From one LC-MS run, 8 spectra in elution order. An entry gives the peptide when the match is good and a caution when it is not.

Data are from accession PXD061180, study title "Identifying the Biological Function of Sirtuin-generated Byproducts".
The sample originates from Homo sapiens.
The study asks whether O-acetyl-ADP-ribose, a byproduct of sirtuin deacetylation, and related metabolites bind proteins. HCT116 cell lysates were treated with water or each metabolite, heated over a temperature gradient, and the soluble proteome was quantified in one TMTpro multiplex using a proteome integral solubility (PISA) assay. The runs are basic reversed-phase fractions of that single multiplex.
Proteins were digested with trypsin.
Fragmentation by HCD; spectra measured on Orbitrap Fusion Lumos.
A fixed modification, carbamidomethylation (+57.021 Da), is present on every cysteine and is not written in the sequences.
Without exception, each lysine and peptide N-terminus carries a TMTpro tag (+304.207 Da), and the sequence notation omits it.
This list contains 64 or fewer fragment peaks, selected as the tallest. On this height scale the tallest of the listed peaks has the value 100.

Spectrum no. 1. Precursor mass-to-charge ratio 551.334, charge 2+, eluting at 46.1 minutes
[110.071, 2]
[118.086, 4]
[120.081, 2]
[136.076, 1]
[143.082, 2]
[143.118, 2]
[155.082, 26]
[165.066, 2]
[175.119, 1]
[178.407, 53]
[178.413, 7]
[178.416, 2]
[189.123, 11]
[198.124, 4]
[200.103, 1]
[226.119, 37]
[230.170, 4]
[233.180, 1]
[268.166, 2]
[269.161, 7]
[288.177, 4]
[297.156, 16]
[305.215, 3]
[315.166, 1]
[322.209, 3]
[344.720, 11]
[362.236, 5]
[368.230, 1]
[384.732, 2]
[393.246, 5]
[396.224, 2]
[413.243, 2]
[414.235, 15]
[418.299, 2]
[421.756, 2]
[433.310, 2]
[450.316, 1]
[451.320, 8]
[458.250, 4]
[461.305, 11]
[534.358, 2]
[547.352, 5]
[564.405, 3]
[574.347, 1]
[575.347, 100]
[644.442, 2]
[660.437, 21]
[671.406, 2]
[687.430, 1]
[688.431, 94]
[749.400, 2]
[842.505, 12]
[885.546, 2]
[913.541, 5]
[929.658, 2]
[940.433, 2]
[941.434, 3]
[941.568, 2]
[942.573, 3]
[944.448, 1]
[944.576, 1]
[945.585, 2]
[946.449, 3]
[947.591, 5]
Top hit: GVNLPGAAV
Conf.: 99%
Calculated mass: 1100.6514 Da | Intensity explained: 68% | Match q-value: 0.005 | From protein: Pyruvate kinase PKM (PKM, P14618)
Assignments:
- y1, 118.09
- AA internal, 143.08
- PG internal, 155.08
- y2, 189.12
- GAA internal, 200.10
- PGA internal, 226.12
- LPG internal, 268.17
- PGAA internal, 297.16
- cleaved tag, 305.22
- b1, 362.24
- y5, 414.24
- a2, 433.31
- b2, 461.31
- a3, 547.35
- b3, 575.35
- a4, 660.44
- b4-NH3, 671.41
- b4, 688.43
- b6, 842.51
- a7, 885.55
- b7, 913.54

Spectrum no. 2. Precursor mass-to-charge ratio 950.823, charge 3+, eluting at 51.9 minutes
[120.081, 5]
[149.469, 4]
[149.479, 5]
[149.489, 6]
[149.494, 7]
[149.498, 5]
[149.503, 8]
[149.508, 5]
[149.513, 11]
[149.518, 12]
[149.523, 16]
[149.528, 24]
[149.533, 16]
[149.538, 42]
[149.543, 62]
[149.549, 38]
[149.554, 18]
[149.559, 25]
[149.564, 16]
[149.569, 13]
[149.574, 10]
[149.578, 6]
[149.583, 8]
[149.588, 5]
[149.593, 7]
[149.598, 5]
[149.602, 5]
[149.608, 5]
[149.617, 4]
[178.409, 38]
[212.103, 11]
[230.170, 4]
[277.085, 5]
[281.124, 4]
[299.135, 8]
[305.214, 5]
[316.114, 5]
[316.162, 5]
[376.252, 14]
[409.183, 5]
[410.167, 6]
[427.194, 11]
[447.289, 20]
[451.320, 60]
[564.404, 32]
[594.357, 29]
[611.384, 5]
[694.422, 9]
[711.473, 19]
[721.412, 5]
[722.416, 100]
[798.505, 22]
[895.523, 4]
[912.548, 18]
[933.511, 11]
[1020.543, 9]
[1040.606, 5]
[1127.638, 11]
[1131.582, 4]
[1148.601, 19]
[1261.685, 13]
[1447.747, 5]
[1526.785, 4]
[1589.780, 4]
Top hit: AAFQPNSQIGEEM(+15.99)SQNSFIK
Conf.: 99%
Calculated mass: 2849.4515 Da | Intensity explained: 50% | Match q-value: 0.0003 | From protein: Apoptotic chromatin condensation inducer in the nucleus (ACIN1, Q9UKV3)
Assignments:
- imm. F, 120.08
- PN internal, 212.10
- EM(+15.99) internal, 277.09
- PNS-H2O internal, 281.12
- PNS internal, 299.14
- cleaved tag, 305.21
- GEE internal, 316.11
- b1, 376.25
- QPNS internal, 427.19
- b2, 447.29
- y1, 451.32
- y2, 564.40
- b3, 594.36
- a4, 694.42
- y3, 711.47
- b4, 722.42
- y4, 798.51
- y5-NH3, 895.52
- y5, 912.55
- b6, 933.51
- b7, 1020.54
- y6, 1040.61
- y7, 1127.64
- b8-NH3, 1131.58
- b8, 1148.60
- b9, 1261.69
- b11, 1447.75
- y11, 1589.78

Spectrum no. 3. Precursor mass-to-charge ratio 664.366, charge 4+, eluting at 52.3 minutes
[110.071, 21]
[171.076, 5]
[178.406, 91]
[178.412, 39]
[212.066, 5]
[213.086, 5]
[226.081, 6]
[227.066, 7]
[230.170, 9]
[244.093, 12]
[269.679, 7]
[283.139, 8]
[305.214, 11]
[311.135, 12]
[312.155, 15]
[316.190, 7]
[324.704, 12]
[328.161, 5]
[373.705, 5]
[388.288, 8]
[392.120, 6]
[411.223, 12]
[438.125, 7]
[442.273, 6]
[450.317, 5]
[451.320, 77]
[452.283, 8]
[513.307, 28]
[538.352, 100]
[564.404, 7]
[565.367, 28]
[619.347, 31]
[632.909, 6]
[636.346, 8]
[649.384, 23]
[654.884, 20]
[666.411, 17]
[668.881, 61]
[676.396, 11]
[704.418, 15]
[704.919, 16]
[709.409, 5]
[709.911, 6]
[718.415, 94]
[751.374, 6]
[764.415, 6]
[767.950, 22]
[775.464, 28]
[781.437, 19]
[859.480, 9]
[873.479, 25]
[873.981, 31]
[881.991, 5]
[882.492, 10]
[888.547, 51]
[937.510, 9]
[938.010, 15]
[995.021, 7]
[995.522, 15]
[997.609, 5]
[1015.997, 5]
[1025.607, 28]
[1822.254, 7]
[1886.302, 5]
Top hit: SLGNVIHPDVVVN(-17.03)GGQDQSK
Conf.: 50%
Lower-ranked matches: SLGNVIHPDVVVNGGQ(-17.03)DQSK, probability 20%
Positional isomers that this scan does not fully resolve.
Assignments (top candidate):
- imm. H, 110.07
- N(-17.03)GG internal, 212.07
- PD internal, 213.09
- QD internal, 244.09
- y2²⁺, 269.68
- cleaved tag, 305.21
- VN(-17.03)GG internal, 311.14
- PDV internal, 312.16
- y3-H2O²⁺, 324.70
- PDVV internal, 411.22
- y1, 451.32
- b7²⁺, 513.31
- y2, 538.35
- b9²⁺, 619.35
- y3-NH3, 649.38
- y3, 666.41
- b10²⁺, 668.88
- b4, 676.40
- b11-H2O²⁺, 709.41
- b11-H2O²⁺ iso1, 709.91
- b11²⁺, 718.42
- y4-NH3, 764.42
- b12²⁺, 767.95
- b5, 775.46
- y4, 781.44
- b15²⁺, 873.48
- b15²⁺ iso1, 873.98
- b6, 888.55
- b16²⁺, 937.51
- b16²⁺ iso1, 938.01
- b17²⁺, 995.02
- b17²⁺ iso1, 995.52
- a7, 997.61
- b7, 1025.61

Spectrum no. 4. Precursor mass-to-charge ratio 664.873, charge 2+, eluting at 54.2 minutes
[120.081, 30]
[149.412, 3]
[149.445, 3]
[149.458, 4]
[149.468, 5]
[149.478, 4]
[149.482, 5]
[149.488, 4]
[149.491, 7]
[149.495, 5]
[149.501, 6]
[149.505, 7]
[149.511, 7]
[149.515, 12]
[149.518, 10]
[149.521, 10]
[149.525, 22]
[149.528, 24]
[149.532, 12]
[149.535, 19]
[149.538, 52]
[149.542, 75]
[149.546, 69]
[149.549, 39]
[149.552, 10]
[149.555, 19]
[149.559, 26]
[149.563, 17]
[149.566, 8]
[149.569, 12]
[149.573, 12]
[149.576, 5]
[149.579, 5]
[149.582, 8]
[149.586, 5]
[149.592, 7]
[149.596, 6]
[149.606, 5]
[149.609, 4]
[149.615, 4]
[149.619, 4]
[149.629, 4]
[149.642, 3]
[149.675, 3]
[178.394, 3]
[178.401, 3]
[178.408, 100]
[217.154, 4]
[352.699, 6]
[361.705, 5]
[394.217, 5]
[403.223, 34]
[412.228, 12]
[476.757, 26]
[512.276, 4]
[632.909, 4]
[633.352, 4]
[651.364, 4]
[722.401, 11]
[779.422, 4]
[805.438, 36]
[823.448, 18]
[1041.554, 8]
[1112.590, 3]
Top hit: GSTTATFAAVV
Conf.: 90%
Calculated mass: 1327.7308 Da | Intensity explained: 13% | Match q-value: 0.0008 | From protein: Glucose-6-phosphate 1-dehydrogenase (G6PD, P11413)
Assignments:
- imm. F, 120.08
- y2, 217.15
- b4-H2O, 633.35
- b4, 651.36
- b5, 722.40
- b6-H2O, 805.44
- b6, 823.45
- b8, 1041.55
- b9, 1112.59

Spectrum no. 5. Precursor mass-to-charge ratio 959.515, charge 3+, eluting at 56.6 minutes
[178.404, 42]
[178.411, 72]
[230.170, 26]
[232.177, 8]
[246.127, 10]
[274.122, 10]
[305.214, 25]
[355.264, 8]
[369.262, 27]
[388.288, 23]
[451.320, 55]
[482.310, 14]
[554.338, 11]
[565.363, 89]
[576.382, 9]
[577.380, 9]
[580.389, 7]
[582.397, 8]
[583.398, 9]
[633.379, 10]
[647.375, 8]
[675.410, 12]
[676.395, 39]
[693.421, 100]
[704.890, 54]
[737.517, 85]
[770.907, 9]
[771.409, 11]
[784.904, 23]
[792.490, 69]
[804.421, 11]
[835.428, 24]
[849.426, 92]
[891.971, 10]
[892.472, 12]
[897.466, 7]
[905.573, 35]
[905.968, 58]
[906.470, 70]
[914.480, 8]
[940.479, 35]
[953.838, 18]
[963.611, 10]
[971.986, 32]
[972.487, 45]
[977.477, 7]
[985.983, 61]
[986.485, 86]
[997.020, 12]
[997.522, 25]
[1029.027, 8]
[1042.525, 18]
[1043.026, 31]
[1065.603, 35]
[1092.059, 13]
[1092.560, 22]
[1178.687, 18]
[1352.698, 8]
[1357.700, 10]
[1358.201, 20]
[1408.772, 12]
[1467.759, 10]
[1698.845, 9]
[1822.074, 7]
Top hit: KPEGSWDCELCLVQNK as its M+1 isotope
Conf.: 99%
Calculated mass: 2874.5190 Da | Intensity explained: 69% | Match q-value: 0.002 | From protein: Nuclear pore complex protein Nup153 (NUP153, P49790)
Assignments:
- LC-CO internal, 246.13
- LC internal, 274.12
- cleaved tag, 305.21
- b1²⁺, 369.26
- y1, 451.32
- b3²⁺, 482.31
- b5²⁺, 554.34
- y2, 565.36
- b6²⁺, 647.38
- y3-H2O, 675.41
- y3-NH3, 676.40
- y3, 693.42
- b7²⁺, 704.89
- b1, 737.52
- b8²⁺, 784.90
- y4, 792.49
- b9²⁺, 849.43
- y5, 905.57
- b10²⁺, 905.97
- b10²⁺ iso1, 906.47
- b3, 963.61
- b11-NH3²⁺, 977.48
- b11²⁺, 985.98
- b11²⁺ iso1, 986.49
- b12²⁺, 1042.53
- b12²⁺ iso1, 1043.03
- y6, 1065.60
- b13²⁺, 1092.06
- b13²⁺ iso1, 1092.56
- y7, 1178.69
- b7, 1408.77
- y9, 1467.76

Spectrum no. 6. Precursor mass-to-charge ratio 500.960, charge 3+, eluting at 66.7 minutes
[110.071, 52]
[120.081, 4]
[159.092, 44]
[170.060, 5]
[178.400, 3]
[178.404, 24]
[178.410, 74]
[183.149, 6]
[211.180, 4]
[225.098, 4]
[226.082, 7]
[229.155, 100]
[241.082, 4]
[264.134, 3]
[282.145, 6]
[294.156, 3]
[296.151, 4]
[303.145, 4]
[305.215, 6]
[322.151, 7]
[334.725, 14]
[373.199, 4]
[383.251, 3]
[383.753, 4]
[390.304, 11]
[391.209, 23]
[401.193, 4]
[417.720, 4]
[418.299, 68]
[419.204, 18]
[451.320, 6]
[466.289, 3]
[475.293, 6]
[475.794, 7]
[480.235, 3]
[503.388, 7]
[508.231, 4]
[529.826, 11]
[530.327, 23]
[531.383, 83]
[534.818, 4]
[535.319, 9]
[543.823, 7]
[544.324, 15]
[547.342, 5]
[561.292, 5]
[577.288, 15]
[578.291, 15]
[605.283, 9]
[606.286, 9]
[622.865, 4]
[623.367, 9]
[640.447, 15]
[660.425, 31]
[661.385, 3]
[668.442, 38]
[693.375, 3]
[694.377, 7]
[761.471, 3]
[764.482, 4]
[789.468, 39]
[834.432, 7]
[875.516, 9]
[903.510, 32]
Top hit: LLHPPSHWPL
Conf.: 99%
Calculated mass: 1499.8574 Da | Intensity explained: 53% | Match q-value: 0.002 | From protein: Catenin beta-1 (CTNNB1, P35222)
Assignments:
- imm. H, 110.07
- imm. W, 159.09
- SH internal, 225.10
- y2, 229.16
- PPS-H2O internal, 264.13
- PPS internal, 282.15
- cleaved tag, 305.22
- PSH internal, 322.15
- b3²⁺, 334.73
- b4²⁺, 383.25
- a1, 390.30
- b1, 418.30
- HPPS internal, 419.20
- b6-H2O²⁺, 466.29
- b6²⁺, 475.29
- a2, 503.39
- PSHW internal, 508.23
- b2, 531.38
- b7-H2O²⁺, 534.82
- b7²⁺, 543.82
- PPSHW internal, 605.28
- a3, 640.45
- b3, 668.44

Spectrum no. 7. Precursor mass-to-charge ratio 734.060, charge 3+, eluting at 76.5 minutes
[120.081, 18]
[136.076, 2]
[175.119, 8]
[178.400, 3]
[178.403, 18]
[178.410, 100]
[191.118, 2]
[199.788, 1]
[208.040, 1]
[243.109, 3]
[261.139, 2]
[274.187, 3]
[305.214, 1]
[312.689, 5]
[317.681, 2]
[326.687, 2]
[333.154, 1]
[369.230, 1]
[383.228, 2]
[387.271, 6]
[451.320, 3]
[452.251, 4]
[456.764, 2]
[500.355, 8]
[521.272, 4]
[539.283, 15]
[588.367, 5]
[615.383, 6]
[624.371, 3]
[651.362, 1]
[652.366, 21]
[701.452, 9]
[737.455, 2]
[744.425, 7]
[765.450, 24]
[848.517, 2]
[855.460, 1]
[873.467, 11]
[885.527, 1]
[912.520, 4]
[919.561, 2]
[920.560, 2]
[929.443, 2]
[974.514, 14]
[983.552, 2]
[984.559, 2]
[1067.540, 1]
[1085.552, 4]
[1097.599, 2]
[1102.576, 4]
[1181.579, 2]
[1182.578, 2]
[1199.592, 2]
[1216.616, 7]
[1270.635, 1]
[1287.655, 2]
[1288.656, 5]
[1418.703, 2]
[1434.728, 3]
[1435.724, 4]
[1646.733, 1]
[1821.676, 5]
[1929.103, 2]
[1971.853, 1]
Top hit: M(+15.99)SLIFANQTEEDILVR as its M+1 isotope
Conf.: 99%
Calculated mass: 2198.1578 Da | Intensity explained: 57% | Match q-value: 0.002 | From protein: NADH-cytochrome b5 reductase 2 (CYB5R2, Q6BCY4)
Assignments:
- imm. F, 120.08
- y1, 175.12
- NQ internal, 243.11
- y2, 274.19
- cleaved tag, 305.21
- FAN internal, 333.15
- y3, 387.27
- b1, 452.25
- y4, 500.36
- b2-H2O, 521.27
- b2, 539.28
- b3-CH4SO, 588.37
- y5, 615.38
- a3, 624.37
- b3, 652.37
- b4-CH4SO, 701.45
- a4, 737.46
- y6, 744.43
- b4, 765.45
- b5-CH4SO, 848.52
- y7-H2O, 855.46
- y7, 873.47
- b5, 912.52
- b6-CH4SO, 919.56
- b6-CH4SO iso1, 920.56
- y8, 974.51
- b6, 983.55
- b6 iso1, 984.56
- y9-NH3, 1085.55
- b7, 1097.60
- y9, 1102.58
- y10-NH3, 1199.59
- y10, 1216.62
- y11-NH3, 1270.64
- y11, 1287.66
- y11 iso1, 1288.66
- y12, 1434.73
- y12 iso1, 1435.72

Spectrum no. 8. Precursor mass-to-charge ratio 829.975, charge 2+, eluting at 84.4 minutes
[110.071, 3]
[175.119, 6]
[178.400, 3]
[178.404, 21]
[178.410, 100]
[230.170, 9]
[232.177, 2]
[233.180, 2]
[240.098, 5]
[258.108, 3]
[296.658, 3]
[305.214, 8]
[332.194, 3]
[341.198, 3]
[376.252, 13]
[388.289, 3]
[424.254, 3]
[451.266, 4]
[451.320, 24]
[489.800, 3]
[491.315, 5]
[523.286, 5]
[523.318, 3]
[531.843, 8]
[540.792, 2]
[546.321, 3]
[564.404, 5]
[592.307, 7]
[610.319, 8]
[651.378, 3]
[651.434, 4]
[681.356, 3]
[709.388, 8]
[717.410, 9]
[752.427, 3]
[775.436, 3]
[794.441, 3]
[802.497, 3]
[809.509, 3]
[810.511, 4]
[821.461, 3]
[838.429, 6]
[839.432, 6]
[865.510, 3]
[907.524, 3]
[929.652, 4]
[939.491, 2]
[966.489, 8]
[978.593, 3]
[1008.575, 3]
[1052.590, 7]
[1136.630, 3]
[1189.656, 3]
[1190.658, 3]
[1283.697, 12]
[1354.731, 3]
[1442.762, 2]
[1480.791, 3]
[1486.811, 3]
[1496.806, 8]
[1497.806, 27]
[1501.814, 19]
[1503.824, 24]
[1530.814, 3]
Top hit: AFQTILTEIYR
Conf.: 99%
Calculated mass: 1657.9364 Da | Intensity explained: 16% | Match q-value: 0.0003 | From protein: Ras-related protein Rab-11A (RAB11A, P62491)
Assignments:
- y1, 175.12
- cleaved tag, 305.21
- b1, 376.25
- y3, 451.27
- b2, 523.32
- b3, 651.38
- y5, 681.36
- b4, 752.43
- y6, 794.44
- parent-NH3²⁺, 821.46
- b5, 865.51
- y7, 907.52
- b6, 978.59
- y8, 1008.58
- y9, 1136.63
- y10, 1283.70